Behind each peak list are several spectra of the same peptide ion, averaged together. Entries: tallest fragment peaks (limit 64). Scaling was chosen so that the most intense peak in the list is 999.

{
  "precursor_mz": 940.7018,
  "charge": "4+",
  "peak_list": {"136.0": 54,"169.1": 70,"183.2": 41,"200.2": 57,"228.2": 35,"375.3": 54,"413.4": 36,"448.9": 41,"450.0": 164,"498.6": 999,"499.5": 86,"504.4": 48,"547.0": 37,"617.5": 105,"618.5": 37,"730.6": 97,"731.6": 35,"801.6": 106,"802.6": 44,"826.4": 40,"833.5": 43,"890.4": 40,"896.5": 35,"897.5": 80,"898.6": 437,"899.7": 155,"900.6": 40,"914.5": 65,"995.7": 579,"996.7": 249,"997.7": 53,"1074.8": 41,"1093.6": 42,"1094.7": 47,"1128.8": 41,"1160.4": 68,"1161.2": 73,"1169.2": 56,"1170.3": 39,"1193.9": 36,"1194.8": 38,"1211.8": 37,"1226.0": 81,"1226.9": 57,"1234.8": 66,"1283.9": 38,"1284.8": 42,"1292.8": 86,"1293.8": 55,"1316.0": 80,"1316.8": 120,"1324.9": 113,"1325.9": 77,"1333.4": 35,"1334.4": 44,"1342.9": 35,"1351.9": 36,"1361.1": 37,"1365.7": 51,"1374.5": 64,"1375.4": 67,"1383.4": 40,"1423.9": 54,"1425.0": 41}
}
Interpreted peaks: y5+ at 617.5, y6+ at 730.6, y7+ at 801.6, y8+ at 898.6, y8++ at 450.0, y9+ at 995.7, y9++ at 498.6, y10+ at 1094.7, y12+ at 1292.8, y24++ at 1375.4, b2+ at 228.2, b8+ at 914.5, b20++ at 1169.2, b21++ at 1234.8, b24++ at 1383.4, y23-H2O++ at 1316.8, b7-NH3+ at 826.4, b8-H2O+ at 896.5, b8-NH3+ at 897.5, b10-NH3+ at 1093.6, a2+ at 200.2, y5+ M+1 at 618.5, y6+ M+1 at 731.6, y7+ M+1 at 802.6, y8+ M+1 at 899.7, y9+ M+1 at 996.7, y12+ M+1 at 1293.8
Match: QVM(+15.99)EAMHAPVYFETYDVHGDMPTVPPAIIESIR, 65% or QVMEAM(+15.99)HAPVYFETYDVHGDMPTVPPAIIESIR, 30%

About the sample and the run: Taxonomy: Zea mays. Precursor fragmentation: HCD. Expect fragment mass errors of up to 0.5 m/z.